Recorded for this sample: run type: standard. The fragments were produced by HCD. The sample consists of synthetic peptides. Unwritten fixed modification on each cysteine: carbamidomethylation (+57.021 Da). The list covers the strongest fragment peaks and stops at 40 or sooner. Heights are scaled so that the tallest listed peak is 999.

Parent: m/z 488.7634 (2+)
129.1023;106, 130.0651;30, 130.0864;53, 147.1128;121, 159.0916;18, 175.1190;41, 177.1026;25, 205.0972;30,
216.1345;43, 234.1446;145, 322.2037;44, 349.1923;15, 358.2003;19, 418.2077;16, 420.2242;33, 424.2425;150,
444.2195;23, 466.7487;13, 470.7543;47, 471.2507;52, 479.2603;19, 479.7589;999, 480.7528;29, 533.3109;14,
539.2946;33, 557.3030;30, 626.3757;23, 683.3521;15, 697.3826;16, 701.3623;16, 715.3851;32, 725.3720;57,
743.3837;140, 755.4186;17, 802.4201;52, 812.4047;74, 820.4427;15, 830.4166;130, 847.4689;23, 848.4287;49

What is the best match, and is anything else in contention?
EGTRLWSK
Confidence: near certain

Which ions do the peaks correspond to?
y_1-H2O: 129.1023
y_1-NH3: 130.0864
y_1: 147.1128
imm(W): 159.0916
y_2-H2O: 216.1345
y_2: 234.1446
y_3: 420.2242
y_7++: 424.2425
b_4: 444.2195
p-H2O++: 479.7589
y_4: 533.3109
b_5-H2O: 539.2946
b_5: 557.3030
a_6: 715.3851
b_6-H2O: 725.3720
b_6: 743.3837
a_7: 802.4201
b_7-H2O: 812.4047
b_7: 830.4166

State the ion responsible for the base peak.
The m/z 479.7589 peak is p-H2O++, meaning the whole peptide after loss of water.

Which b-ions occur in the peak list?
b4, b5, b6 and b7.

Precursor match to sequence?
The m/z should be 488.7642 in theory, so the error is -1.6 ppm.

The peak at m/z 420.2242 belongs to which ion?
The identity of the m/z 420.2242 peak is y_3: the last 3 residues (WSK), charge 1+.